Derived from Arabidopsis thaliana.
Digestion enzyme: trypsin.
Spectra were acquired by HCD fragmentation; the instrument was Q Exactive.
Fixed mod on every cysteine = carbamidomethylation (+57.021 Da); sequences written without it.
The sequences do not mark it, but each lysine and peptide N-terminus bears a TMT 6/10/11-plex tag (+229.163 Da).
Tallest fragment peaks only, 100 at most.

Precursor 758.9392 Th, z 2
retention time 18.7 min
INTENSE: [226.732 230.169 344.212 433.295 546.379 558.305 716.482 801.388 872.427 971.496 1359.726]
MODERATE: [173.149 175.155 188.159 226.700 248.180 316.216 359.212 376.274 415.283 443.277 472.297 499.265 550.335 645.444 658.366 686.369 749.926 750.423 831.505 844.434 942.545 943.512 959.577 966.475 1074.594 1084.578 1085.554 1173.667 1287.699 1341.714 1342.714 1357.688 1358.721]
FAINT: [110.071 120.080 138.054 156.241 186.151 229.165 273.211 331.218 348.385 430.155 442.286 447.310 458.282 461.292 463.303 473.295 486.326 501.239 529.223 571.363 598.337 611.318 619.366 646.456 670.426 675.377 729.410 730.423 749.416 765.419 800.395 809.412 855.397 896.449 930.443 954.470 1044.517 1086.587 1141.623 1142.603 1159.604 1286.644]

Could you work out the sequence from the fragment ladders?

Precursor m/z 758.9392, charge 2+, neutral mass 1515.864 Da.

Series: y; read from: C-terminus; start: water plus a proton (19.018):
y1 376.274: +357.256 = K(+229.16)
y2 433.295: +57.021 = G
y3 546.379: +113.084 = L/I
y4 645.444: +99.065 = V
y5 716.482: +71.038 = A
y6 831.505: +115.023 = D
y7 959.577: +128.072 = Q
y8 1074.594: +115.017 = D
y9 1173.667: +99.073 = V
Delta mass, final y ion to intact peptide (MH+): 343.20 = N with the terminal +229.16

b ions: N-terminus first, starting mass one proton (1.007):
b1 344.212: +343.205 = N with the terminal +229.16
b2 443.277: +99.065 = V
b3 558.305: +115.028 = D
b4 686.369: +128.064 = Q
b5 801.388: +115.019 = D
b6 872.427: +71.039 = A
b7 971.496: +99.069 = V
b8 1084.578: +113.082 = L/I
MH+ minus water minus the last b ion: 414.28 = maybe G + K(+229.16); order not shown

matched_peptide = NVDQDAVLGK; calculated_mass = 1515.866 Da. These steps cannot tell L from I.

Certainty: 99%
Ions assigned: 230.169 -> intact tag, 316.216 -> a1, 344.212 -> b1, 376.274 -> y1, 415.283 -> a2, 430.155 -> internal-DQDA, 433.295 -> y2, 443.277 -> b2, 546.379 -> y3, 558.305 -> b3, 645.444 -> y4, 646.456 -> y4 isotope, 658.366 -> a4, 686.369 -> b4, 716.482 -> y5, 749.926 -> precursor-H2O 2+, 750.423 -> precursor-NH3 2+, 801.388 -> b5, 831.505 -> y6, 844.434 -> a6, 855.397 -> b6-NH3, 872.427 -> b6, 942.545 -> y7-NH3, 943.512 -> a7, 954.470 -> b7-NH3, 959.577 -> y7, 971.496 -> b7, 1074.594 -> y8, 1084.578 -> b8, 1173.667 -> y9